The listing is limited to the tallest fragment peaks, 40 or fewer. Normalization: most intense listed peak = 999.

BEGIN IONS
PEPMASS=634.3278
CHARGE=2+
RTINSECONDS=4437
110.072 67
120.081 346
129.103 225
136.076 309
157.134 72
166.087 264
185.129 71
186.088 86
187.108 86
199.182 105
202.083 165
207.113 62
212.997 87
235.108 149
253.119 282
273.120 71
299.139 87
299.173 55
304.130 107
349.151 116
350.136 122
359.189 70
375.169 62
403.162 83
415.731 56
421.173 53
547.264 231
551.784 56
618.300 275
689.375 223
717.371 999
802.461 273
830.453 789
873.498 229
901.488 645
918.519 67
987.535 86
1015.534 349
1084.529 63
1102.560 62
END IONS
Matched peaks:
717.371 → b6
830.453 → b7
901.488 → b8
1015.534 → b9
120.081 → imm(F)
253.119 → y2
618.300 → b5
802.461 → a7
166.087 → y1
547.264 → b4
873.498 → a8
689.375 → a6
202.083 → internal-NS
235.108 → y2-H2O
350.136 → y3-NH3
349.151 → y3-H2O
186.088 → internal-AN
987.535 → a9
157.134 → internal-LA-CO
185.129 → internal-LA
273.120 → internal-ANS
359.189 → b6++
1102.560 → b10
415.731 → b7++
551.784 → b10++
299.173 → internal-LAN
421.173 → y4-NH3
Top hit: RFQDAVLANSF
Confidence: confident, 99%
Elemental formula: C57H86N16O17
Theoretical neutral mass: 1266.6357 Da
Precursor mass error: +4.2 ppm
Matched intensity: 81%
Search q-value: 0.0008
Protein: E3 ubiquitin-protein ligase UBR4 (UBR4, Q5T4S7)
Order not fixed by the main ion series: R1-D4

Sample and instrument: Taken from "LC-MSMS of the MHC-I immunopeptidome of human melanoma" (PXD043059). Organism(s): Homo sapiens. Recorded for this sample: extract: MHC class I immunoprecipitated peptides. Measurement was carried out with no protease digestion. Mass spectrometer used: orbitrap.